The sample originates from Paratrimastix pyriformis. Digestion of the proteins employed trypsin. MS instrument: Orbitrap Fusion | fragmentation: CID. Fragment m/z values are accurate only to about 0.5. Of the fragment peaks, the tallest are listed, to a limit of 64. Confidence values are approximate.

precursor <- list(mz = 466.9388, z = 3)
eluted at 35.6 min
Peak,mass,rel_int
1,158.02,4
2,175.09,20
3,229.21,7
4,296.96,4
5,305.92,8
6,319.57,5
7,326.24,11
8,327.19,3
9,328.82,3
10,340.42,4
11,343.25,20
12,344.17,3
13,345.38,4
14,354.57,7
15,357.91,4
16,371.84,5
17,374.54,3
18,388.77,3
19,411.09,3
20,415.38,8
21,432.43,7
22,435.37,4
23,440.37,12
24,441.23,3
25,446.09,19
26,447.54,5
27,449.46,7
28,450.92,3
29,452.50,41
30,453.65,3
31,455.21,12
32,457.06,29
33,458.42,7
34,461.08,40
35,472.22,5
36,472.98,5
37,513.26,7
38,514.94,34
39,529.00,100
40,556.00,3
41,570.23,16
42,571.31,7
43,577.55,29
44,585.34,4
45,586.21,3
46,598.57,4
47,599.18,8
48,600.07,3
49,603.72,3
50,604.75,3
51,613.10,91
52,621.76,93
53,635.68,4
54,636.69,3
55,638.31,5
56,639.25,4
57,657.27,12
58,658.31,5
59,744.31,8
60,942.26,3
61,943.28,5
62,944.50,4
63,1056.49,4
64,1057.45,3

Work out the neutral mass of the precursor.
In daltons, 1397.795, from (m/z − 1.00728) × 3.

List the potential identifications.
(tmt)-ARPTSSGGLPAR [99%]

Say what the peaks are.
158.02,y1-NH3
175.09,y1
343.25,y3
461.08,prec-H2O+++
513.26,y5
529.00,b9++
570.23,y6
571.31,y6 M+1
577.55,b10++
613.10,b11++
638.31,b4-NH3
657.27,y7
658.31,y7 M+1
744.31,y8
1056.49,b9

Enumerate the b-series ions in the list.
b9, b10 and b11.

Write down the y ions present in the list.
y1, y3, y5, y6, y7 and y8.

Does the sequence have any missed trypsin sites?
Count: 0.